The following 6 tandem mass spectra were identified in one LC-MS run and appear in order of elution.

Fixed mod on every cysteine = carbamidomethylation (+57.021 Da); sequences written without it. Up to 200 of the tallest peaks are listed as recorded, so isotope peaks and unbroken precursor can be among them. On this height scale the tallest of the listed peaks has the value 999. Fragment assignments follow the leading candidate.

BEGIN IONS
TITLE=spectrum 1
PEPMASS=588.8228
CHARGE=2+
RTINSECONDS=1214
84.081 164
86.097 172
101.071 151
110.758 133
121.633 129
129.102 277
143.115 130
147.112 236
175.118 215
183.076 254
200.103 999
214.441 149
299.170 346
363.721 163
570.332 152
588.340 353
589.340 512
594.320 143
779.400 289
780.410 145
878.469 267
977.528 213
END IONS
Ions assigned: 147.11 = y1+ +K, 594.32 = y6+, 779.40 = y8+ +GQ, 878.47 = y9+ +V, 977.53 = y10+ +V, 200.10 = b2+ +AQ, 299.17 = b3+ +V, 129.10 = y1-H2O+, 183.08 = b2-NH3+, 84.08 = imm. K-NH3, 101.07 = imm. Q, 780.41 = y8+ 13C
Candidates, best first: {"AQVVGQGGAYVK": 0.90}
Precursor mass error: +1.0 ppm | Share of listed intensity explained: 62% | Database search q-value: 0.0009 | Protein's organism: Aspergillus brasiliensis | Order not shown by the fragments: A1-Q2, G5-Q6, G7-V11

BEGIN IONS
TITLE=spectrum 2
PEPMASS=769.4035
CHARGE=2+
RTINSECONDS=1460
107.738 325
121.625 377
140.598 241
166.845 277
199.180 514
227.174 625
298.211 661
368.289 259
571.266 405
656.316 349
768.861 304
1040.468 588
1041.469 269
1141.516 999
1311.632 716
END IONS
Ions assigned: 1040.47 = y9+, 1141.52 = y10+ +T, 571.27 = y10++, 1311.63 = y12+ +AV, 656.32 = y12++, 227.17 = b2+ +II, 298.21 = b3+ +A, 199.18 = a2+, 1041.47 = y9+ 13C
Candidates, best first: {"IIAVTGEDAHEVQR": 0.90}
Precursor mass error: +1.8 ppm | Share of listed intensity explained: 74% | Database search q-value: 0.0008 | Protein's organism: Aspergillus brasiliensis | Order not shown by the fragments: G6-R14

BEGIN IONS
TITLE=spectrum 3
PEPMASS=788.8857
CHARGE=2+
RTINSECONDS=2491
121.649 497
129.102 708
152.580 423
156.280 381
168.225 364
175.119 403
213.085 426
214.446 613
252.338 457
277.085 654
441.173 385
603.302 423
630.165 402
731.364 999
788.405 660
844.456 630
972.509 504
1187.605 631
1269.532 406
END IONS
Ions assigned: 175.12 = y1+ +R, 603.30 = y5+, 731.36 = y6+ +Q, 844.46 = y7+ +I, 972.51 = y8+ +Q, 1187.61 = y10+ +SQ, 277.09 = b2+ +EM(+15.99), 213.09 = b2-CH4SO+
Candidates, best first: {"EM(+15.99)LSQQIQEEGLR": 0.99}
Precursor mass error: +0.4 ppm | Share of listed intensity explained: 47% | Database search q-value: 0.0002 | Protein's organism: Aspergillus brasiliensis | Order not shown by the fragments: E1-M2, S4-Q5, E9-L12

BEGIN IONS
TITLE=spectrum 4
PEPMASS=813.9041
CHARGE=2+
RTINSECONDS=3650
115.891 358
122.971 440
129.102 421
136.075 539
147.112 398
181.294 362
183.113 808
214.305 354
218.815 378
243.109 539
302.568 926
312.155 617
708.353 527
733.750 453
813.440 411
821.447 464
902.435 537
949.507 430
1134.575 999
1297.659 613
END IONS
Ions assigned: 147.11 = y1+ +K, 708.35 = y6+, 821.45 = y7+ +I, 949.51 = y8+ +Q, 1134.58 = y10+ +GQ, 1297.66 = y11+ +Y, 129.10 = y1-H2O+, 183.11 = b2-H2O+, 312.16 = b3-H2O+, 902.44 = b8-NH3+, 136.08 = imm. Y
Candidates, best first: {"VTEYGQQIADFVEK": 0.90}
Precursor mass error: -0.0 ppm | Share of listed intensity explained: 60% | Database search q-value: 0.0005 | Protein's organism: Aspergillus brasiliensis | Order not shown by the fragments: V1-E3, G5-Q6, A9-E13

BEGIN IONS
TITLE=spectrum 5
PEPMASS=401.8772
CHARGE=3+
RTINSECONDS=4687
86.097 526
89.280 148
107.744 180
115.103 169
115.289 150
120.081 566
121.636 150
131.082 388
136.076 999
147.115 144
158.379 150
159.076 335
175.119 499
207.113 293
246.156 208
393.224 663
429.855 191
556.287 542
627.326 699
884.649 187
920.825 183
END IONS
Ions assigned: 175.12 = y1+ +R, 246.16 = y2+ +A, 393.22 = y3+ +F, 556.29 = y4+ +Y, 627.33 = y5+ +A, 159.08 = b2+ +SA, 131.08 = a2+, 86.10 = imm. L/I, 120.08 = imm. F, 136.08 = imm. Y
Candidates, best first: {"SAASFLAYFAR": 0.99}
Precursor mass error: +1.1 ppm | Share of listed intensity explained: 74% | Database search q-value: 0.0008 | Protein's organism: Aspergillus brasiliensis | Order not shown by the fragments: S1-A2, A3-L6

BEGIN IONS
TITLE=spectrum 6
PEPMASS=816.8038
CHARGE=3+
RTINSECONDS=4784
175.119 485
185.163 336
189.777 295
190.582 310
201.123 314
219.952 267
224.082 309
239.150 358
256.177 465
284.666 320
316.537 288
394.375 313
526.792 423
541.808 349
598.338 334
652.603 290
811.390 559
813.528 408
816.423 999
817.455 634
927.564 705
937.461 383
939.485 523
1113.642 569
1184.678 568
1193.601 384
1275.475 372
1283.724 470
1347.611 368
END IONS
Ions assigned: 813.53 = y9+, 927.56 = y10+ +N, 1113.64 = y11+ +W, 1184.68 = y12+ +A, 1283.72 = y13+ +V, 256.18 = b2+ +VR, 811.39 = b7+, 939.49 = b8+ +K, 526.79 = b9++ +I, 201.12 = y2-NH3+, 239.15 = b2-NH3+
Candidates, best first: {"VRPDLDDKIIVAWNGLAIGALAK": 0.90}
Precursor mass error: -0.2 ppm | Share of listed intensity explained: 43% | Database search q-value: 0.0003 | Protein's organism: Aspergillus brasiliensis | Order not shown by the fragments: V1-R2, P3-D7, G15-K23

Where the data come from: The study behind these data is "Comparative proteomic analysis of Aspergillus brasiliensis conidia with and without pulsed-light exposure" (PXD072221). The sample was sourced from Aspergillus brasiliensis CBS 101740. The sample: strain: CBS 101740; material: conidia; treatment: untreated control; dose: 0 J/cm2. The enzyme used for digestion was trypsin. Instrument of acquisition: Q Exactive HF.